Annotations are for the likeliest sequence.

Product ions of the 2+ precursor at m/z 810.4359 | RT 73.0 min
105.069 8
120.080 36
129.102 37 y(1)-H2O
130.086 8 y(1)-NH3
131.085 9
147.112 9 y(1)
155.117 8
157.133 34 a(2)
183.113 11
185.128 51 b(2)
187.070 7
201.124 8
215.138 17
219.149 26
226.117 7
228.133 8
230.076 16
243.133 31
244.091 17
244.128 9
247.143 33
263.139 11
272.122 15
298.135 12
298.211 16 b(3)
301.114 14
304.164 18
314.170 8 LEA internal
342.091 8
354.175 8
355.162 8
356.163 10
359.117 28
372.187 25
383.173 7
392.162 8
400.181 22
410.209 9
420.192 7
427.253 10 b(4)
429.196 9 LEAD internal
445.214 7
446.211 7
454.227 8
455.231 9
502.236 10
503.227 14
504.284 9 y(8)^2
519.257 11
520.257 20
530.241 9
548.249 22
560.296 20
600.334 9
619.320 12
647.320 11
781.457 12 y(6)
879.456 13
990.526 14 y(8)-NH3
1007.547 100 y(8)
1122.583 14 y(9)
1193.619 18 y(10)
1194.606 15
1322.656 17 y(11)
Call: ALLEADPEYRTTLK
Reliability: 0.99
Formula: C72H118N18O24
Calculated mass: 1618.8566 Da
Precursor error: +0.4 ppm
Share of listed intensity explained: 36%
Bond coverage: 7 of 13
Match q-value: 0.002
Protein: Small ribosomal subunit protein uS9 (rpsI, P21470)
Neutral mass: 1618.857 Da

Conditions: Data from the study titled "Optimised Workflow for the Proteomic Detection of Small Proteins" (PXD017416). The sample derives from Bacillus subtilis subsp. subtilis str. 168. Conditions of this sample: strain: 168 trp+; material: cells (intracellular proteins); extract: Lys-C digest; method: Q Exactive, HCD. Fragmentation type: HCD.